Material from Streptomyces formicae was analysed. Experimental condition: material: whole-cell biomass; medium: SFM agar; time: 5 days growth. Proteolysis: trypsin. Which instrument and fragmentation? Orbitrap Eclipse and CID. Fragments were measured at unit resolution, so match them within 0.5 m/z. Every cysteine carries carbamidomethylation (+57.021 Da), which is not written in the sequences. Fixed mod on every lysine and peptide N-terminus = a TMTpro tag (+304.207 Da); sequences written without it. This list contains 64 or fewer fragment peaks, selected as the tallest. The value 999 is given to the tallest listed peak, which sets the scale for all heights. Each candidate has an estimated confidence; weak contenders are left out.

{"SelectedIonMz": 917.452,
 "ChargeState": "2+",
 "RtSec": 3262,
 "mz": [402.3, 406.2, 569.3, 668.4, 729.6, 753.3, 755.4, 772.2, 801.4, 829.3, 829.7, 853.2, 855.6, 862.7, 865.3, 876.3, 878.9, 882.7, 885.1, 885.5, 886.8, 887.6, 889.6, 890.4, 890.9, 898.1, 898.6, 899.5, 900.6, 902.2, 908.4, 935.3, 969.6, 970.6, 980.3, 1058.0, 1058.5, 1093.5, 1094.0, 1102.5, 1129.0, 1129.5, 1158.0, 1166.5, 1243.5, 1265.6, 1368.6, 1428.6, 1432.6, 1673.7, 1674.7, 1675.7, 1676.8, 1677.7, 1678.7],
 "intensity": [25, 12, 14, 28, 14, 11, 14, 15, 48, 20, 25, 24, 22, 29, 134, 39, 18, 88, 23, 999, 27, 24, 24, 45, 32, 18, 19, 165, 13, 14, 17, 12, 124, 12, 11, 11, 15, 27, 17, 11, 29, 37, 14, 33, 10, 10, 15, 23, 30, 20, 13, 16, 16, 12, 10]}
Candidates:
1) TYVSVDGGM(ox)SDNIR | 90%
Modified residues: oxidation on M9; Calculated mass: 1832.8899 Da; Share of listed intensity explained: 16%; Backbone bonds with an ion: 4 of 13; Protein match: Diaminopimelate decarboxylase (lysA, A0A291QFJ8); Residues: 347-360; Organism: Streptomyces formicae; Neutral mass: 1832.889 Da; Residues whose order the peaks leave open: Y2-V3, S4-D6, G7-D11, N12-R14
Peaks accounted for:
ion	m/z
y(3)	402.3
b(3)	668.4
y(8)	865.3
b(6)	969.6
b(6) isotope	970.6
y(11)	1166.5
y(13)	1428.6
b(11)	1432.6